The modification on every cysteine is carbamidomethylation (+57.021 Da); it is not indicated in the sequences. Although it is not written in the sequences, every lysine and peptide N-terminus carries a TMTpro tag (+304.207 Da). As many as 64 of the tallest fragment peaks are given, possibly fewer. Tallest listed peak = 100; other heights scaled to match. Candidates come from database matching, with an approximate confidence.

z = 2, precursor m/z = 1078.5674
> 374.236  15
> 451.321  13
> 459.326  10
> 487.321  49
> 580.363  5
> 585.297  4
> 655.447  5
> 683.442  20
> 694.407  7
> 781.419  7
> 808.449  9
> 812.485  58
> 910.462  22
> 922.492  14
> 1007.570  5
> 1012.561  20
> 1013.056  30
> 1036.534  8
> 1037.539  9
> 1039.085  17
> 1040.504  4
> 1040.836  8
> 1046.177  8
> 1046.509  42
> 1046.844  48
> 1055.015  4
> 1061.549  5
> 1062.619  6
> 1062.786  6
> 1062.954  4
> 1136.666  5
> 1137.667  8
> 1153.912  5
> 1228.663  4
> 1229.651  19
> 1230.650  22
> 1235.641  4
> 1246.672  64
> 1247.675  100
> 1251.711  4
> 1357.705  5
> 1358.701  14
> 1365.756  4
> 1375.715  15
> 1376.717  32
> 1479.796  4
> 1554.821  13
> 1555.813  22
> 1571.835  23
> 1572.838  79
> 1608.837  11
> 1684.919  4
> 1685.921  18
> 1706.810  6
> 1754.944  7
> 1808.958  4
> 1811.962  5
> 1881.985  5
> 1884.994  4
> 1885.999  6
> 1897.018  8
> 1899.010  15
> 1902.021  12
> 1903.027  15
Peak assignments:
ion	m/z
y1 +K	451.321
y2 +E	580.363
y3 +N	694.407
y4 +N	808.449
y5 +N	922.492
y6 +N	1036.534
y8 +PL	1246.672
y9 +E	1375.715
y11 +PV	1571.835
y12 +L	1684.919
b2 +S[Phospho]L	585.297
b4 +PV	781.419
b5 +E	910.462
y8-H2O	1228.663
y8-NH3	1229.651
y9-H2O	1357.705
y11-NH3	1554.821
b2-H3PO4	487.321
b4-H3PO4	683.442
b5-H3PO4	812.485
b8-H3PO4	1136.666
y6 iso1	1037.539
y8-NH3 iso1	1230.650
y11-NH3 iso1	1555.813
Shortlist:
  S[Phospho]LPVEPLNNNNEK: 99%
PTMs: phosphorylation on S1
Calculated monoisotopic mass: 2155.1171 Da
Intensity explained: 41%
Bond coverage: 10 of 12
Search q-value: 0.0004
From protein: Uncharacterized protein (PF3D7_0918700, Q8I2W6)
Residues: 457-469
Organism: Plasmodium falciparum
Observed mass: 2155.120 Da
Order not fixed by the main ion series: P3-V4, P6-L7

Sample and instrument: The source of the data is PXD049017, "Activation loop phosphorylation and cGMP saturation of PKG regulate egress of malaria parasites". In terms of species, the sample is from Plasmodium falciparum 3D7. The sample: strain: 3D7; material: schizonts; treatment: compound 2 for 2 h then washout for 15 min; extract: phosphopeptides (SMOAC TiO2 and Fe-NTA), high pH reversed-phase fraction; tmt mix: PKG-GFP control, pkg T695A and pkg T695E lines (rapamycin treated), 3 biological x 2 technical replicates; fraction: 4. Proteins were subjected to digestion with trypsin. Acquisition details: instrument Orbitrap Eclipse, fragmentation CID.